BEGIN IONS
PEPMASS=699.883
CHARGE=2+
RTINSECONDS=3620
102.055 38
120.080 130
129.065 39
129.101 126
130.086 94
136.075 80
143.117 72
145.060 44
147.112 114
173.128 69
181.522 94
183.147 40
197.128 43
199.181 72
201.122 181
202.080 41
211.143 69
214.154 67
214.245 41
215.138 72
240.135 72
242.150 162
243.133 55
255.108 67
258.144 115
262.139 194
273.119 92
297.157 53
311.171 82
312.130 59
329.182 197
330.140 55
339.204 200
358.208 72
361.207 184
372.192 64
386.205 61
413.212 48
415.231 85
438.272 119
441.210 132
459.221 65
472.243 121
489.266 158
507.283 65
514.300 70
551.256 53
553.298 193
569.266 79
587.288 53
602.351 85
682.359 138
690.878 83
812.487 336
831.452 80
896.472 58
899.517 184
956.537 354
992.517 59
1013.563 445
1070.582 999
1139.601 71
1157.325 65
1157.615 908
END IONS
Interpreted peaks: y1 +K = 147.112, y2 +D = 262.139, y3 +V = 361.207, y4 +Q = 489.266, y5 +L = 602.351, y7 +LP = 812.487, y8 +S = 899.517, y9 +G = 956.537, y10 +G = 1013.563, y10^2+ = 507.283, y11 +G = 1070.582, y12 +S = 1157.615, b2 +AG = 129.065, b3 +I = 242.150, b4 +S = 329.182, b5 +G = 386.205, y1-H2O = 129.101, y1-NH3 = 130.086, y4-NH3 = 472.243, y12-H2O = 1139.601, b4-H2O = 311.171, b8-H2O = 569.266, b9-H2O = 682.359, a3 = 214.154, a5 = 358.208, precursor-H2O^2+ = 690.878, int SG = 145.060, int IS-CO = 173.128, int IS = 201.122, int SGG = 202.080, int LP = 211.143, int GIS-H2O = 240.135, int GIS = 258.144, int PLQ = 339.204, int PLQV = 438.272, int PLQVD = 553.298
Rank 1: AGISGGGSLPLQVDK (confidence 99%)
Elemental formula: C60H103N17O21; Theoretical neutral mass: 1397.7514 Da; Backbone bonds with an ion: 12 of 14; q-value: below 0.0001; Protein match: Acyl-activating enzyme 16 (KIW84_071919, A0A9D4ZWQ7); Residues: 441-455; Taxon: Pisum sativum; Order taken from the database: A1-G2, L9-P10

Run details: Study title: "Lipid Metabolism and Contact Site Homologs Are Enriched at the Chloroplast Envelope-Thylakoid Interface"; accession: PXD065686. Taxonomy: Lathyrus oleraceus. Experimental condition: material: chloroplast membrane fraction; extract: sucrose gradient membrane fraction, in-gel tryptic digest. The protease here was trypsin. The spectra were recorded on Orbitrap Eclipse.